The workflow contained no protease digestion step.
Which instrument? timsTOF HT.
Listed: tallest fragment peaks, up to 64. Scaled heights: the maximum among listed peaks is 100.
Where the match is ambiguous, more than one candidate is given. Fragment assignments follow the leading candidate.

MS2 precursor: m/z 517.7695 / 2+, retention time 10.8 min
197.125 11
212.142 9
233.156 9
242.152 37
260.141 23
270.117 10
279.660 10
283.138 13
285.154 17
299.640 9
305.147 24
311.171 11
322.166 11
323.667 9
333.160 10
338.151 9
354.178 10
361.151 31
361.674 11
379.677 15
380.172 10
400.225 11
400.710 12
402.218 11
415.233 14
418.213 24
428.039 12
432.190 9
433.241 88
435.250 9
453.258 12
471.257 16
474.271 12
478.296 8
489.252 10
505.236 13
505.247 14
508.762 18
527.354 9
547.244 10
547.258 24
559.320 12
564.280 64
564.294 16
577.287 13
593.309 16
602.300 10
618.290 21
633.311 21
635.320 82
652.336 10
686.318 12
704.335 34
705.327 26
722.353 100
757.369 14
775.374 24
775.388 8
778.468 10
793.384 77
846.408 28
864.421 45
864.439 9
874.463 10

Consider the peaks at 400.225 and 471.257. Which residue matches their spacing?
Gap: 71.032 | Match: alanine (A) | Residue mass: 71.037

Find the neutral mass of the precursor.
With 1.00728 as the proton mass, (m/z − 1.00728) × 2 = 1033.524 Da.

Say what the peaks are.
305.15 y3 +SQA, 433.24 y4 +K, 564.28 y5 +M, 635.32 y6 +A, 722.35 y7 +S, 361.67 y7^2+, 793.38 y8 +A, 864.42 y9 +A, 489.25 y10^2+ +L, 242.15 b3 +GLA, 400.23 b5 +AS, 471.26 b6 +A, 602.30 b7 +M, 415.23 y4-H2O, 547.26 y5-NH3, 618.29 y6-NH3, 704.34 y7-H2O, 705.33 y7-NH3, 775.37 y8-H2O, 846.41 y9-H2O, 508.76 precursor-H2O^2+, 260.14 int(MK), 361.15 int(ASAM), 418.21 int(SAMK)

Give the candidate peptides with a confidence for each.
GLAASAMKSQA - very strong

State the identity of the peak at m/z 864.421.
m/z 864.421 is due to y9, that is, the last 9 residues (AASAMKSQA), charge 1+.